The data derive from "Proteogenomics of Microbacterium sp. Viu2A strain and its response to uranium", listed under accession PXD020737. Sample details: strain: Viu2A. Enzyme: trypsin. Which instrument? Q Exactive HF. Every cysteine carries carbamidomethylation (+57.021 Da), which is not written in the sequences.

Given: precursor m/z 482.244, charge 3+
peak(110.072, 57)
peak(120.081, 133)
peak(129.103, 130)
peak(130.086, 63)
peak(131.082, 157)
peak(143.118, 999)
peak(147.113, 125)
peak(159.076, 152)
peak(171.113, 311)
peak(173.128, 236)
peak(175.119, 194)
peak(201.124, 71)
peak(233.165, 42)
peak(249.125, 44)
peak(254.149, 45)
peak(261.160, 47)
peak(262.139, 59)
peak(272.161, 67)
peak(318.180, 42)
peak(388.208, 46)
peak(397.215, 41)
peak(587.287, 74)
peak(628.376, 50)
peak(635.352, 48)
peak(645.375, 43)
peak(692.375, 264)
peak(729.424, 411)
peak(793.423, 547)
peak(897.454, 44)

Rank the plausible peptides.
ASIFEHDRNIDK (99%)

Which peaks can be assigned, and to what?
a2 at 131.082 | b2 at 159.076 | Imm-F at 120.081 | y1-H2O at 129.103 | y1 at 147.113 | y9(2+) at 587.287 | b3 at 272.161 | y1-NH3 at 130.086 | y2 at 262.139 | Imm-H at 110.072 | b3-H2O at 254.149 | y7 at 897.454 | y5 at 645.375

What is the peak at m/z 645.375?
m/z 645.375 is labelled y5, which refers to the last 5 residues (RNIDK), charge 1+.

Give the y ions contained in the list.
y1, y2, y5, y7 and y9.

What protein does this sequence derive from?
Peptidase M13 (F6W70_01225, A0AAD3X4Q1, Microbacterium maritypicum), residues 418 to 429 (other genes whose proteins hold it: 1).

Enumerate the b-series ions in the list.
b2 and b3.